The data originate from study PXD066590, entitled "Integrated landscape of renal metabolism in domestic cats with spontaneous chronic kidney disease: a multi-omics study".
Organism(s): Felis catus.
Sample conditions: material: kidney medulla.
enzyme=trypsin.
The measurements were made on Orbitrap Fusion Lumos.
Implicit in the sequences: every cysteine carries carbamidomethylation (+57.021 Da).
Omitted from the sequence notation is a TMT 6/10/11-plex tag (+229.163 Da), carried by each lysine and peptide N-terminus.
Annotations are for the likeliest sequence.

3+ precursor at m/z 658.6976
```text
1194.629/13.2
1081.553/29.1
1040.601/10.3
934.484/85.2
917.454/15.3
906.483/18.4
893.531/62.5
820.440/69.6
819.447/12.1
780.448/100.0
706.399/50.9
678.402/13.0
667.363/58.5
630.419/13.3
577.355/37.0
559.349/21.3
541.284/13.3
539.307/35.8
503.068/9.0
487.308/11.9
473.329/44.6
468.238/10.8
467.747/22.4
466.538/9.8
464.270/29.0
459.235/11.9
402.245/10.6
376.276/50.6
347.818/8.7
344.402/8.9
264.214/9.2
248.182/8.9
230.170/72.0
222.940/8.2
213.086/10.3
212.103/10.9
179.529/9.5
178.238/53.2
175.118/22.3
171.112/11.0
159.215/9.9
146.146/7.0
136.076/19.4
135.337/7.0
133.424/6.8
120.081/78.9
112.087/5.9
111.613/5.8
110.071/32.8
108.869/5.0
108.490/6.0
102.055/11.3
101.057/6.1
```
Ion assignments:
102.06  Imm-E
110.07  Imm-H
112.09  Imm-R-NH3
120.08  Imm-F
175.12  y1
230.17  tag ion
402.25  y3
464.27  b2
539.31  y4
559.35  b3-H2O
577.36  b3
667.36  y5
678.40  a4
706.40  b4
780.45  y6
820.44  b5
893.53  y7
906.48  a6
917.45  b6-NH3
934.48  b6
1040.60  y8
1081.55  b7
1194.63  b8
Assignment: FSLENNFLLQHNIR 99%
Mods: only the fixed ones
Molecular formula: C87[13C]4H141N24[15N]O24
Theoretical neutral mass: 1973.0686 Da
Bonds covered: 11 of 13
Protein: Signal transducer and activator of transcription (STAT1, A0ABI7ZKF4)
Position in protein: 206-219